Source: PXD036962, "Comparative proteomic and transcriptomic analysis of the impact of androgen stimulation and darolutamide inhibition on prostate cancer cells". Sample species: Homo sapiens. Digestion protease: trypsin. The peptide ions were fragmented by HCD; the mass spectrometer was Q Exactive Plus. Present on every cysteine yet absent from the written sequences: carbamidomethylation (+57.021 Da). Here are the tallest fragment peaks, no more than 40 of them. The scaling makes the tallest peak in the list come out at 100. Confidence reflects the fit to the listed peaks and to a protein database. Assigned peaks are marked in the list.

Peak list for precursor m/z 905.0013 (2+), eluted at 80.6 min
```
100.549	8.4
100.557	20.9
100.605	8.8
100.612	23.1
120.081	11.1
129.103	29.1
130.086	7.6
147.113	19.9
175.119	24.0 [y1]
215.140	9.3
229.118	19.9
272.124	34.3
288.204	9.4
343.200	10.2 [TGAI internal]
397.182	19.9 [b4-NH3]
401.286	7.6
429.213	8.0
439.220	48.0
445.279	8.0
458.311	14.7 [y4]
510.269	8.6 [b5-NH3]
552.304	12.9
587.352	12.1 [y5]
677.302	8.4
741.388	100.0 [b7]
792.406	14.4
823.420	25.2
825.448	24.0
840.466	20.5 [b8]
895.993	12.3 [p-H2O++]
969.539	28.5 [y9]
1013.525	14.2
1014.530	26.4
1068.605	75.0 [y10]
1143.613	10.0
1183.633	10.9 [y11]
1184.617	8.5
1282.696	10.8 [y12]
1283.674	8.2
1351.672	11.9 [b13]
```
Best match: [+27.9949]-RTGAIVDVPVGEELLGR (prob. 35%)
Neutral mass: 1807.988 Da